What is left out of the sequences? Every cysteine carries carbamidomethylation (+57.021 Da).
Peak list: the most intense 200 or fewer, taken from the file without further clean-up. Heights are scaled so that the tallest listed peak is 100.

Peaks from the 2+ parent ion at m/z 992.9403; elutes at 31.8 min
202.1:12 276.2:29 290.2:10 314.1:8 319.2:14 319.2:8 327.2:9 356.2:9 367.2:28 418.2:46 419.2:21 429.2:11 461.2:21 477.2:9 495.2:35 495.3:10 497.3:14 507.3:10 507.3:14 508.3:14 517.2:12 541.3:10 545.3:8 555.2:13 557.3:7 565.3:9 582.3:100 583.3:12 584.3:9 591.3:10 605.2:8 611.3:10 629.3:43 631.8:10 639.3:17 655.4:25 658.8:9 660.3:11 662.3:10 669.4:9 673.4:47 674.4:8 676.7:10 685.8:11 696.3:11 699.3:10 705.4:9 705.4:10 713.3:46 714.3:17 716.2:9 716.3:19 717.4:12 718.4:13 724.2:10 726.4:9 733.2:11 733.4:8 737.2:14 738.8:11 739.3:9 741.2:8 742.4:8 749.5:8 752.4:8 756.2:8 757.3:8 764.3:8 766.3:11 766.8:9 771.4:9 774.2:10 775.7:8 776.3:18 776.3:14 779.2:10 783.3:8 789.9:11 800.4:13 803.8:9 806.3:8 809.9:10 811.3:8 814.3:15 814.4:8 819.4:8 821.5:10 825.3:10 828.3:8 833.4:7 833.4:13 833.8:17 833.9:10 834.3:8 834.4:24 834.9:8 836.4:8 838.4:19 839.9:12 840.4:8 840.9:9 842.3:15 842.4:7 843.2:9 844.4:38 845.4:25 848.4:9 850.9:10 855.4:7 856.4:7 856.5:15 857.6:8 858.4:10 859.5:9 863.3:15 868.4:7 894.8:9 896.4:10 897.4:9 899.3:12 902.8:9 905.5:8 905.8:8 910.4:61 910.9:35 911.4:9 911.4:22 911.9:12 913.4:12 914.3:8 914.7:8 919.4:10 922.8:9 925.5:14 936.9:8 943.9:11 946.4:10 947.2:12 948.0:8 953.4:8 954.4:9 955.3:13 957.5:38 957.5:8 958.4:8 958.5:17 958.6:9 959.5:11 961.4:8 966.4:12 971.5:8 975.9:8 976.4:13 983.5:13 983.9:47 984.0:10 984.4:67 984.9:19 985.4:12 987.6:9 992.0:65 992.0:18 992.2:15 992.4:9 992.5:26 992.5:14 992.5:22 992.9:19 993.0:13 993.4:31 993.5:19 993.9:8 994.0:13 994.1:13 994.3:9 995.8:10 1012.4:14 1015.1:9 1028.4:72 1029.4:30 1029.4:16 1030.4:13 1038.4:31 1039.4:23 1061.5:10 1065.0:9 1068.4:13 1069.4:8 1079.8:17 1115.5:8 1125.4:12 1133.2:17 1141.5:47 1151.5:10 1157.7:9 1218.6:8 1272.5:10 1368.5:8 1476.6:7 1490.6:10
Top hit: AAFQPNSQIGEEMSQNSF, probability 99%
Modifications: none | Molecular formula: C84H125N23O31S | Precursor mass error: +1.4 ppm | Intensity explained: 28% | Taxon: Homo sapiens | Neutral mass: 1983.866 Da | Specificity: one end was not made by the enzyme
Annotated peaks:
* 290.2 = b3
* 367.2 = y3
* 418.2 = b4
* 495.2 = y4
* 497.3 = b5-H2O
* 565.3 = y5-NH3
* 582.3 = y5
* 583.3 = y5 13C
* 611.3 = b6-H2O
* 629.3 = b6
* 696.3 = y6-NH3
* 699.3 = b7-NH3
* 713.3 = y6
* 714.3 = y6 13C
* 716.3 = b7
* 717.4 = b7 13C
* 825.3 = y7-NH3
* 842.3 = y7
* 844.4 = b8
* 845.4 = b8 13C
* 953.4 = y8-H2O
* 954.4 = y8-NH3
* 957.5 = b9
* 971.5 = y8
* 984.4 = precursor-H2O++
* 1028.4 = y9
* 1029.4 = y9 13C
* 1115.5 = a11
* 1141.5 = y10
* 1272.5 = b12
* 1490.6 = b14

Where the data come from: This sample is of Homo sapiens origin. Experimental condition: material: neural retina; clinical group: healthy (no visual impairment). Peptides were generated by digestion with chymotrypsin. The peptides were measured on timsTOF Pro 2. The fragment scans are low resolution (about ±0.5 m/z).